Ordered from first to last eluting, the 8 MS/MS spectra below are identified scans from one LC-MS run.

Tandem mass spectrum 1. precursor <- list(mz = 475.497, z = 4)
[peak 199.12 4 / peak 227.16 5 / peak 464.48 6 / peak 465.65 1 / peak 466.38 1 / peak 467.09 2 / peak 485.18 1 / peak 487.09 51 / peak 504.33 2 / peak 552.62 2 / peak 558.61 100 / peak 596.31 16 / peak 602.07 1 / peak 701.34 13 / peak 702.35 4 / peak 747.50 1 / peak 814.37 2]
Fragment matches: 487.09: y_8++, 558.61: y_14+++, 596.31: y_15+++ +L, 227.16: b_2 +IL, 464.48: b_8++, 199.12: a_2
Proposed peptide: ILYGHIDDPKTQDIDR
Match confidence: probable, 90%

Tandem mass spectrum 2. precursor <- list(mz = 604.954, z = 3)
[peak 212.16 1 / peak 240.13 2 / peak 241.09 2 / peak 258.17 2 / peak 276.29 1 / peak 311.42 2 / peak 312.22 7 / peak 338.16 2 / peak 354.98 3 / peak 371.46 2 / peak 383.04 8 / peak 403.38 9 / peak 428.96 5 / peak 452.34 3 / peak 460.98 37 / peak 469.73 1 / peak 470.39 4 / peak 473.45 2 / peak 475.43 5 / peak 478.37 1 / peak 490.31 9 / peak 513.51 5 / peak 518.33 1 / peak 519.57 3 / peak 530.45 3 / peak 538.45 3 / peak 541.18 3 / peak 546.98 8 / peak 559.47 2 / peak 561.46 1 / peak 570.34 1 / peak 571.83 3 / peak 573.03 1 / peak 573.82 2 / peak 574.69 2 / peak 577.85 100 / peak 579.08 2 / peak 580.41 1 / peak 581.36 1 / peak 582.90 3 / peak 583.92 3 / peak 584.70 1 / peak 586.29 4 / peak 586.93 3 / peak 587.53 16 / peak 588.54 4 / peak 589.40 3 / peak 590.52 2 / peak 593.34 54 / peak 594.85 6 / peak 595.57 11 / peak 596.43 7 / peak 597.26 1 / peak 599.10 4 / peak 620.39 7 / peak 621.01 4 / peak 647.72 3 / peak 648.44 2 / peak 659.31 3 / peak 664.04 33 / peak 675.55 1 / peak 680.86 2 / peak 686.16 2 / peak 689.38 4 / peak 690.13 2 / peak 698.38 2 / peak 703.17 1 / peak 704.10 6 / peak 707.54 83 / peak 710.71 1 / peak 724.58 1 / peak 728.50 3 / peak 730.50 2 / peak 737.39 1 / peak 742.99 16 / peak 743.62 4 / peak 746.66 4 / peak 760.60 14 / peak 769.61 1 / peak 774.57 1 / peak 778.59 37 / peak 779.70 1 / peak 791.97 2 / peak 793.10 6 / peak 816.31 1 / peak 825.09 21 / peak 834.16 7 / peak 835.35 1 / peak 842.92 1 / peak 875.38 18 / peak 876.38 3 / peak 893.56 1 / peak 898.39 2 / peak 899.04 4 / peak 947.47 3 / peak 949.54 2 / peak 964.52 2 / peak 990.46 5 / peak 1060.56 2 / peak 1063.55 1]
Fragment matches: 403.38: y_6++, 460.98: y_7++ +D, 546.98: y_9++ +GD, 620.39: y_10++ +F, 664.04: y_11++ +S, 707.54: y_12++ +S, 742.99: y_13++ +A, 778.59: y_14++ +A, 582.90: b_11++, 240.13: b_2-H2O, 383.04: b_4-NH3, 875.38: b_9-H2O, 760.60: b_14-H2O++, 825.09: b_15-H2O++
Proposed peptide: QEAASSFGDDRM[Oxidation]LIEK
Match confidence: secure, 99%

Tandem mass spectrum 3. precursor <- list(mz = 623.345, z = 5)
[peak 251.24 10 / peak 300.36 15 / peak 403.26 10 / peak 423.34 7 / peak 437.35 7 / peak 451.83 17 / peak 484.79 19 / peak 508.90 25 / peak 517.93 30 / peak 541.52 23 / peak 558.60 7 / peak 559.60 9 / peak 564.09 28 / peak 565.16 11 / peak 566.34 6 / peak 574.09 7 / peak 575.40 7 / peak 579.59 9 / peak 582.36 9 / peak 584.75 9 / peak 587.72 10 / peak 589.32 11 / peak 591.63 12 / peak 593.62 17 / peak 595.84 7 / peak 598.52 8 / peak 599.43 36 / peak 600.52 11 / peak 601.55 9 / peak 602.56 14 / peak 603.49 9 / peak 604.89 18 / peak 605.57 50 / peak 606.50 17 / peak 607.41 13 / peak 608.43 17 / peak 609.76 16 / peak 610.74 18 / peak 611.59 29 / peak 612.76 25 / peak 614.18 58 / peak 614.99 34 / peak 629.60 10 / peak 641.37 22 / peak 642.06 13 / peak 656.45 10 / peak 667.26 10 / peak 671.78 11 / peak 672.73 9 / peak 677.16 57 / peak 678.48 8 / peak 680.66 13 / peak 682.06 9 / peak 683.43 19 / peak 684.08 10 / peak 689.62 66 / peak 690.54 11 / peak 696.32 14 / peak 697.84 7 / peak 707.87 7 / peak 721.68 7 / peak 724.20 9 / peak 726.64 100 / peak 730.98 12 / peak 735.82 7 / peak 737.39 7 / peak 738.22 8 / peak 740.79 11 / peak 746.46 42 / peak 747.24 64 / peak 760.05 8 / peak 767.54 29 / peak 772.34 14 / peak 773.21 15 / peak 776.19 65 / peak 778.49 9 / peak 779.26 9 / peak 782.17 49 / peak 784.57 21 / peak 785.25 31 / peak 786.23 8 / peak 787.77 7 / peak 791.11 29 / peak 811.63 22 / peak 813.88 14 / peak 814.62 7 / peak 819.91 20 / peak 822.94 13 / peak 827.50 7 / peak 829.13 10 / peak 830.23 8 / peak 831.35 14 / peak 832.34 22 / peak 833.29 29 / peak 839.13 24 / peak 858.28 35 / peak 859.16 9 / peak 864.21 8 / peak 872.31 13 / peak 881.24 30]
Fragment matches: 403.26: y_4, 599.43: y_6 +PV, 656.45: y_7 +G, 814.62: y_9 +AS, 689.62: y_14++, 746.46: y_15++ +N, 782.17: y_16++ +A, 881.24: y_18++ +VV, 677.16: b_12++, 726.64: b_13++ +V, 776.19: b_14++ +V, 811.63: b_15++ +A, 600.52: y_6 isotope
Proposed peptide: LNRVTNKEINVAVVANPSHLEASGPVAQGK
Match confidence: secure, 99%

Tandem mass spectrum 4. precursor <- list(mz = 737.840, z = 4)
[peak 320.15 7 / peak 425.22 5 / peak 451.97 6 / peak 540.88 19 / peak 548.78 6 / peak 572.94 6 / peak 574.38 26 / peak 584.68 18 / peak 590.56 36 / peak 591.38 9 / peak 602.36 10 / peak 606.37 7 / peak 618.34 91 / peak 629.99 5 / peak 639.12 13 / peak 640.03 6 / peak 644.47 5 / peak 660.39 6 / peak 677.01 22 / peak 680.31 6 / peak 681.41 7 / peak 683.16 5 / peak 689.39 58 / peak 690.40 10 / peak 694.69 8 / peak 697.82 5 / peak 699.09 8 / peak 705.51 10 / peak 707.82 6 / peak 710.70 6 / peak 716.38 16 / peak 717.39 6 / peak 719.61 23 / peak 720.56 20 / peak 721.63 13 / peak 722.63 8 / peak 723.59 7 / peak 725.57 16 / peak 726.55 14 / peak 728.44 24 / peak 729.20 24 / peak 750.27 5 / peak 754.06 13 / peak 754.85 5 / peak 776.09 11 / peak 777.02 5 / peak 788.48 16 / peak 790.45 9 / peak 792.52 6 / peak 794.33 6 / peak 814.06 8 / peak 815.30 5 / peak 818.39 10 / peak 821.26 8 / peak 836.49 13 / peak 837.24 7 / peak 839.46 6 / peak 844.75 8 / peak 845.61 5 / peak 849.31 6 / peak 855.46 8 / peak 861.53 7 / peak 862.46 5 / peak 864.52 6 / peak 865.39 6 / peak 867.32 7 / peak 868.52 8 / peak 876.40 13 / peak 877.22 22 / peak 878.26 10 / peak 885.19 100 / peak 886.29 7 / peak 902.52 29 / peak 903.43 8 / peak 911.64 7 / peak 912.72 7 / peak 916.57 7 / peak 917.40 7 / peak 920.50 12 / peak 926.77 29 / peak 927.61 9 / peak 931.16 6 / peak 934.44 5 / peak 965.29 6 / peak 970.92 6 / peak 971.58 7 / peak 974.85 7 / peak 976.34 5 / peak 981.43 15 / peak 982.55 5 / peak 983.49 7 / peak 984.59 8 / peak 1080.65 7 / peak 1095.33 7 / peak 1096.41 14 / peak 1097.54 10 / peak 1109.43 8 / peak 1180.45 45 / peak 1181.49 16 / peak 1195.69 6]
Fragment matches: 574.38: y_5, 689.39: y_6 +D, 788.48: y_7 +V, 902.52: y_8 +N, 836.49: y_17++, 885.19: y_18++ +P, 920.50: y_19++ +A, 320.15: b_3 +GFD, 602.36: b_6 +PGQ, 818.39: b_8 +DT, 981.43: b_9 +Y, 1109.43: b_10 +Q, 1180.45: b_11 +A, 984.59: y_20++ or y_9-NH3, 690.40: y_6 isotope, 903.43: y_8 isotope, 982.55: b_9 isotope, 1181.49: b_11 isotope
Proposed peptide: GFDPGQDTYQAPPADGSGVSVNVDPNSTR
Match confidence: probable, 90%

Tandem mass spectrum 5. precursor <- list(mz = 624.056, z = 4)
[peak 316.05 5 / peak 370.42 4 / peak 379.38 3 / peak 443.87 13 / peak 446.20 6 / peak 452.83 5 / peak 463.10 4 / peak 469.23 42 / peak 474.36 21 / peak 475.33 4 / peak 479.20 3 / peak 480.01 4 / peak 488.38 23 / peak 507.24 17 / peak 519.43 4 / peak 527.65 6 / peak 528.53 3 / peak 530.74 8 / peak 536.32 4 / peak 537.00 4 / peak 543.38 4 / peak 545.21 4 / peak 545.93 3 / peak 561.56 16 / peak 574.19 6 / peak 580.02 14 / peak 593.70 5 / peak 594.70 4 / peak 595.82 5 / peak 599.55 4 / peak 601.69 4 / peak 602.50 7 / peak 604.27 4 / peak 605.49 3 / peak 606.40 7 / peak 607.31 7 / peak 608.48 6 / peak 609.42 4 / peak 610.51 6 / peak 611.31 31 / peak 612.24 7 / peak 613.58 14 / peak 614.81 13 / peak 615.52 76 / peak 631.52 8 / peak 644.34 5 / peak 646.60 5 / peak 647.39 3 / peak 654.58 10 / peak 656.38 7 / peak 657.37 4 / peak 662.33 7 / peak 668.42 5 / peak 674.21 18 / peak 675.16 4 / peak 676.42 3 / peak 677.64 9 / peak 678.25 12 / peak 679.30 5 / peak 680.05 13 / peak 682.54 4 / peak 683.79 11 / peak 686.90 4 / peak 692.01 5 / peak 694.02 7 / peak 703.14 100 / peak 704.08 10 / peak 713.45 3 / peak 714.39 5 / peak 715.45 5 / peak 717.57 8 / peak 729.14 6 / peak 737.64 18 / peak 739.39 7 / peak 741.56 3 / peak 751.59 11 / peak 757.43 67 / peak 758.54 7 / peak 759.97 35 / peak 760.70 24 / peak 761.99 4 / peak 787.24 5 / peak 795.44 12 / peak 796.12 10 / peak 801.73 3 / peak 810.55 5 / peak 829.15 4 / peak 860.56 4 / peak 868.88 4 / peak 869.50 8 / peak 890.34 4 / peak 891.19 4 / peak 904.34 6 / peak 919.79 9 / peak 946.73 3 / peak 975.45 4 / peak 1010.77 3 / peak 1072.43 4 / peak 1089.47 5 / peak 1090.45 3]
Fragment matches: 474.36: y_4, 715.45: y_6 +IQ, 561.56: y_9++ +YDK, 654.58: y_11++ +AD, 703.14: y_12++ +P, 469.23: y_12+++, 759.97: y_13++ +N, 507.24: y_13+++, 795.44: y_14++ +A, 919.79: y_16++ +TF, 613.58: y_16+++, 446.20: b_4, 543.38: b_5 +P, 656.38: b_6 +L, 757.43: b_7 +T, 975.45: b_9 +FA, 488.38: b_9++, 1089.47: b_10 +N, 475.33: y_4 isotope, 657.37: b_6 isotope, 758.54: b_7 isotope, 1090.45: b_10 isotope
Proposed peptide: QGM[Oxidation]LPLTFANPADYDKIQPSDR
Match confidence: secure, 99%

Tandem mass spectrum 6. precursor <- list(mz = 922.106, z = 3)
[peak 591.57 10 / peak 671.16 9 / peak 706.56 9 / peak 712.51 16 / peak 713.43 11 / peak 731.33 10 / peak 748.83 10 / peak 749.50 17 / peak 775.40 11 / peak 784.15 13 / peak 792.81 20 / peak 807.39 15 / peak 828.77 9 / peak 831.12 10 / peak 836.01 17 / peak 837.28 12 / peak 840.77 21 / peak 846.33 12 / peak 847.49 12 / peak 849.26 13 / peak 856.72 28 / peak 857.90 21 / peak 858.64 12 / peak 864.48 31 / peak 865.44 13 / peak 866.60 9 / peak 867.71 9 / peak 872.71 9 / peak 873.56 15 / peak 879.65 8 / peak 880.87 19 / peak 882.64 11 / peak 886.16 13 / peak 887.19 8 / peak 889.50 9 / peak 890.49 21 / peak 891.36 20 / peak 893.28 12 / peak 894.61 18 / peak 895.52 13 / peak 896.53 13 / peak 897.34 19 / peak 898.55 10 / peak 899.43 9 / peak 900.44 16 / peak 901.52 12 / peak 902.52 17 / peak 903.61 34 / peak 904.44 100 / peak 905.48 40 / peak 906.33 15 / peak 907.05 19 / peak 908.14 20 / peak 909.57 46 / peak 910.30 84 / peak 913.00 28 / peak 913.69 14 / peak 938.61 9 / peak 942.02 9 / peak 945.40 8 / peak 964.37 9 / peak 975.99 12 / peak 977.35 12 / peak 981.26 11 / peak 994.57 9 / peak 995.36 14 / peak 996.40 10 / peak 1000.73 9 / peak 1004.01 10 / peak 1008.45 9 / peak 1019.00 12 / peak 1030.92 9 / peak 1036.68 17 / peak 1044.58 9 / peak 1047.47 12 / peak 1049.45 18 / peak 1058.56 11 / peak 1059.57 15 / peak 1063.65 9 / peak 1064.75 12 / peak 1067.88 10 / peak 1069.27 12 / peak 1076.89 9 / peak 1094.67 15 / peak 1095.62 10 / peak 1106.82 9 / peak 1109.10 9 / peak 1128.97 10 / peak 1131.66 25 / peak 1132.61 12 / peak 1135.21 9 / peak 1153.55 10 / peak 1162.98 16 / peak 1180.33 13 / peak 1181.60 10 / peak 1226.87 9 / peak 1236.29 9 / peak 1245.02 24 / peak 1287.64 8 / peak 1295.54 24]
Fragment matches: 749.50: y_7, 864.48: y_8 +D, 894.61: b_16++, 1295.54: b_11 or b_24++, 865.44: y_8 isotope
Proposed peptide: QITTSEMYLLDSGGQYLDGTTDVTR
Match confidence: probable, 90%

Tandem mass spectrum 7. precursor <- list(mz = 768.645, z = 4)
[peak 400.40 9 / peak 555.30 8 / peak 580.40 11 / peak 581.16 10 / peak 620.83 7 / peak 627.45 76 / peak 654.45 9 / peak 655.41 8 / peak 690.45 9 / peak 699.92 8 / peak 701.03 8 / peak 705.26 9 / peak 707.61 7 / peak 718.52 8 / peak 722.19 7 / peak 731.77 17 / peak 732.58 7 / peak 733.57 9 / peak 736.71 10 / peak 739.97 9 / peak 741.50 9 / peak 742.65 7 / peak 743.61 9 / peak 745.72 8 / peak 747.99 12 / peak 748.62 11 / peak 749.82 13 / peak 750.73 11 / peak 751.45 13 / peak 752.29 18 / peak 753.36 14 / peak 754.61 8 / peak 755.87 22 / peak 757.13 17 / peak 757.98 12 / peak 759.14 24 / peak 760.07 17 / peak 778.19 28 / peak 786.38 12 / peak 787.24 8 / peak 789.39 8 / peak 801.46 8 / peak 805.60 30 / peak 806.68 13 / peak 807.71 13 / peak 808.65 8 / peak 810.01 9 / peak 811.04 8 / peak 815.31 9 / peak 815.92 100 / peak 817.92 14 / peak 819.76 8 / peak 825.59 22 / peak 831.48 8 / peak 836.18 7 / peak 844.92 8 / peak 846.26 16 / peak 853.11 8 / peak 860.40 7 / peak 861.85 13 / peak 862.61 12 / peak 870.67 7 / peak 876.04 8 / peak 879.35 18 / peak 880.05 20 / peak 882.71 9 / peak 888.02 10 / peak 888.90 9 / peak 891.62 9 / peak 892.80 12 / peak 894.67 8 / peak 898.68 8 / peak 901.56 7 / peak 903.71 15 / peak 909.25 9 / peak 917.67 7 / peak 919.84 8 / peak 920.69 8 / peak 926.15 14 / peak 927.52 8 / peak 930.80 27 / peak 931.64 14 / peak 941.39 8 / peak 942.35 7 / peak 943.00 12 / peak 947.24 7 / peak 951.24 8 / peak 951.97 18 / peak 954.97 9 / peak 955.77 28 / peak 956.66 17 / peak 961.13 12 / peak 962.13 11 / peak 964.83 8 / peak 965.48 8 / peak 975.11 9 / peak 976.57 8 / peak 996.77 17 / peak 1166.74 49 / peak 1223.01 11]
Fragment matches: 627.45: y_5, 748.62: y_13++, 805.60: y_14++ +N, 926.15: y_16++ +QL, 965.48: b_17++, 1166.74: b_21++, 1223.01: b_22++ +I, 815.92: b_22+++
Proposed peptide: SFESFPDKVAIQLNDTHPSM[Oxidation]AIPELLR
Match confidence: secure, 98%

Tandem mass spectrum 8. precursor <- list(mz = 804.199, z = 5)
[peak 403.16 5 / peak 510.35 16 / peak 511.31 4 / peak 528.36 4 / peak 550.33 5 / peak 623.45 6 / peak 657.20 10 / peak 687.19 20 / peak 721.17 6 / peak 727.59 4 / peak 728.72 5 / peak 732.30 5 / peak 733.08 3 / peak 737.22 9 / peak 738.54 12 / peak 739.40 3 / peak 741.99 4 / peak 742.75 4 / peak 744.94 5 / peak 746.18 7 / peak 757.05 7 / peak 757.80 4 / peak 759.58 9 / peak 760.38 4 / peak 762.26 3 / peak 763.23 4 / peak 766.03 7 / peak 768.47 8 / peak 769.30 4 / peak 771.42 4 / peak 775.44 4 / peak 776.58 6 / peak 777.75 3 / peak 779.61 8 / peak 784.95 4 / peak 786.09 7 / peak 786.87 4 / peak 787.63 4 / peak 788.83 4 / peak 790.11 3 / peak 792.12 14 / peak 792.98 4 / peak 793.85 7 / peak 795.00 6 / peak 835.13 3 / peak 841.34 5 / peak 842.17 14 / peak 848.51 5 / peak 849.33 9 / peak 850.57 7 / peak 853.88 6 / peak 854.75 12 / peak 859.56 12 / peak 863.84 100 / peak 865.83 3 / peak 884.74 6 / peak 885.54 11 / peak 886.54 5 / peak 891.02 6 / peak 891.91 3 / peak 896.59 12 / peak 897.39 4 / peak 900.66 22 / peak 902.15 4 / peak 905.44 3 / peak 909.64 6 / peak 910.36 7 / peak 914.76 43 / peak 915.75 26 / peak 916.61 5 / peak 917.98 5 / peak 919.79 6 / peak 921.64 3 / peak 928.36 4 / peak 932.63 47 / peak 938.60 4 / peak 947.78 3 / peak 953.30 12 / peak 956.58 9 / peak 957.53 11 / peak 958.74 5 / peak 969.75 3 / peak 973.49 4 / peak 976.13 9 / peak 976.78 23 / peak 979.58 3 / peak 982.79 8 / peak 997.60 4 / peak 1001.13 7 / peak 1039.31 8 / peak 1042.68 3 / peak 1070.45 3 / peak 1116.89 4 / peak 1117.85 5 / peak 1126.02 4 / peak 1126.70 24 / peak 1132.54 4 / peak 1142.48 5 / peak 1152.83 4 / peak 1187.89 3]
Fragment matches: 510.35: y_4, 623.45: y_5 +L, 738.54: y_6 +D, 885.54: y_7 +F, 956.58: y_8 +A, 859.56: y_23+++, 938.60: y_8-H2O, 550.33: b_5-NH3, 511.31: y_4 isotope, 739.40: y_6 isotope, 886.54: y_7 isotope
Proposed peptide: QYAGFSTVEESNKFYRDNIAAGQQGLSVAFDLPTHR
Match confidence: probable, 90%

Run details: Source organism: Magallana gigas. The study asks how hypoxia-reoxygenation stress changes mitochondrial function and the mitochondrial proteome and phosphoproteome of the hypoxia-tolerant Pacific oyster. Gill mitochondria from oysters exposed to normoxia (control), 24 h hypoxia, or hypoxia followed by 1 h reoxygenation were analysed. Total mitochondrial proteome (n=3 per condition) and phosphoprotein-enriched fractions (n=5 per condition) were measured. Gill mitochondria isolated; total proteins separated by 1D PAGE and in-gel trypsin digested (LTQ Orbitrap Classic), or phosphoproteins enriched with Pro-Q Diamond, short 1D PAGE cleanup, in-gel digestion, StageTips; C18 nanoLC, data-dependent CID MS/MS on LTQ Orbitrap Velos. Proteins were proteolysed with trypsin. How were the ions fragmented? By CID. Fragments were measured at unit resolution, so match them within 0.5 m/z.